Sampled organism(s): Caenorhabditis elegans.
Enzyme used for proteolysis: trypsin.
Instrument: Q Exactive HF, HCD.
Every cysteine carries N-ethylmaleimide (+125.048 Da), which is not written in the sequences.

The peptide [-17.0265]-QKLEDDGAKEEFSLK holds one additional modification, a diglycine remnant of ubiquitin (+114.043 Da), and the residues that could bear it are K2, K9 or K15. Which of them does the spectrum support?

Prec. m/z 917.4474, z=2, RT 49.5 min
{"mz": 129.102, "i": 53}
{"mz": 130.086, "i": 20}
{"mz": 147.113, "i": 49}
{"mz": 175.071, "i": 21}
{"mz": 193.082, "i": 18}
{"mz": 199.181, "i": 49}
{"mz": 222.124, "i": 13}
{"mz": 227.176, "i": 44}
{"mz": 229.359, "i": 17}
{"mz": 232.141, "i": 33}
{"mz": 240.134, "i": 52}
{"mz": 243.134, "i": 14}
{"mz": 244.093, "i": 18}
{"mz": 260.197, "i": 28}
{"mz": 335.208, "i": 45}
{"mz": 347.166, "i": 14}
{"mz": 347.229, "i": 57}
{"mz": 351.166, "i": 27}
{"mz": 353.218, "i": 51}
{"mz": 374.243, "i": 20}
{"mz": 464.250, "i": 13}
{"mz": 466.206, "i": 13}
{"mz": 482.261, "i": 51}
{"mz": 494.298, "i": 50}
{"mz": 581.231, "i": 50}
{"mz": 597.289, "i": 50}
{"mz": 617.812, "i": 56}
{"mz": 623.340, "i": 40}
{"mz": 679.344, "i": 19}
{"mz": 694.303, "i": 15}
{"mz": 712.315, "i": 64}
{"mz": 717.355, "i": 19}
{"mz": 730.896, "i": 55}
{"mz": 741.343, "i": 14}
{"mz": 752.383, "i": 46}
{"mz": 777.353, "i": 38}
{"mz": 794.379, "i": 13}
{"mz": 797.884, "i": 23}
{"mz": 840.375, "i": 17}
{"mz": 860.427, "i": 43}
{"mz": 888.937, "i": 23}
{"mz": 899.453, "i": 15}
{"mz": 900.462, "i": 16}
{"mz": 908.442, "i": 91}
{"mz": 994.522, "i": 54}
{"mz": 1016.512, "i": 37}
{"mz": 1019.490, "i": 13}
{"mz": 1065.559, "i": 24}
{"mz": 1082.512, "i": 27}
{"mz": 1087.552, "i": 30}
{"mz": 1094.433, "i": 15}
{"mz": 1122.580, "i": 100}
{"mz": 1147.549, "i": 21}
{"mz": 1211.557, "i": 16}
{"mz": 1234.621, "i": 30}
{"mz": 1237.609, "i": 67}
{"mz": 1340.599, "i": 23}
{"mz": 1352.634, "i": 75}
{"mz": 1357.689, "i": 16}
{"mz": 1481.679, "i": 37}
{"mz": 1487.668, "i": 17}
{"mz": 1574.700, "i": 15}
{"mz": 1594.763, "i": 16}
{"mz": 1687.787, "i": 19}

Modification at K9 explains y1 at 147.113, y3 at 347.229 and y4 at 494.298; modification at K15 does not. Putting the modification on K9 matches y9 at 1122.580, y10 at 1237.609 and y11 at 1352.634; putting it on K2 does not. Site assignment: K9 ([-17.0265]-QKLEDDGAK[+114.0429]EEFSLK).

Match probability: 0.99
Annotated peaks: 147.11 y1, 260.20 y2, 347.23 y3, 494.30 y4, 623.34 y5, 752.38 y6, 994.52 y7, 1065.56 y8, 1122.58 y9, 1237.61 y10, 1352.63 y11, 1481.68 y12, 741.34 y12^2+, 1594.76 y13, 797.88 y13^2+, 240.13 b2, 353.22 b3, 482.26 b4, 597.29 b5, 712.32 b6, 840.38 b8, 1082.51 b9, 1211.56 b10, 1340.60 b11, 1487.67 b12, 1574.70 b13, 1687.79 b14, 129.10 y1-H2O, 130.09 y1-NH3, 222.12 b2-H2O, 335.21 b3-H2O, 464.25 b4-H2O, 694.30 b6-H2O, 908.44 parent-H2O^2+, 243.13 int LE, 244.09 int DGA